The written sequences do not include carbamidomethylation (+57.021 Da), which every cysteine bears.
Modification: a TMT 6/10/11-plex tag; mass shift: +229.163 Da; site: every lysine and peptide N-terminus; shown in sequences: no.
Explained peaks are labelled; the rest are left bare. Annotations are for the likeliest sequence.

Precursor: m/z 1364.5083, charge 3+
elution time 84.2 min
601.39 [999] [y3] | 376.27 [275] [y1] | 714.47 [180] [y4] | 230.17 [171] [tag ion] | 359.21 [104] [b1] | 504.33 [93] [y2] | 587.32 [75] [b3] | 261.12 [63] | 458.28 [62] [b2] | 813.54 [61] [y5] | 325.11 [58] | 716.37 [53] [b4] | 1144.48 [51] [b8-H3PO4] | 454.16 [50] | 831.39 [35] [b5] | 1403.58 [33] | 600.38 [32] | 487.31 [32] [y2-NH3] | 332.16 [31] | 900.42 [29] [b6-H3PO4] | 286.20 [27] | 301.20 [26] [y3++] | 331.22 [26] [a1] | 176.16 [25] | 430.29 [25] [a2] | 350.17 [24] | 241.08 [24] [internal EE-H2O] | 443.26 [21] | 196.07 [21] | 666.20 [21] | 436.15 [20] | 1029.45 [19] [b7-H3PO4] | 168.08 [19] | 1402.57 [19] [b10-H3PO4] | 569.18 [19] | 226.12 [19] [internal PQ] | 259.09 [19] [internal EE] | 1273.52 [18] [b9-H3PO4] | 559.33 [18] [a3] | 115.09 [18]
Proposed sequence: EVEEDS(ph)EDEEMS(ph)EDEEDDS(ph)S(ph)GEEVVIPQK
Chance of being right: 95%
Competing matches: -
Explained intensity: 83%; Backbone bonds with an ion: 10 of 28; From protein: Nucleolin (NCL, P19338); Position in protein: 23-51

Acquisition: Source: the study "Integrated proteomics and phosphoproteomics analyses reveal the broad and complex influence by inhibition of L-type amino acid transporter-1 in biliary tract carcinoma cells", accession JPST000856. Organism(s): Homo sapiens. Sample conditions: strain: KKU-100; material: biliary tract cancer cells; extract: IMAC phosphopeptide enrichment. Digested with trypsin. Acquisition instrument: Q Exactive.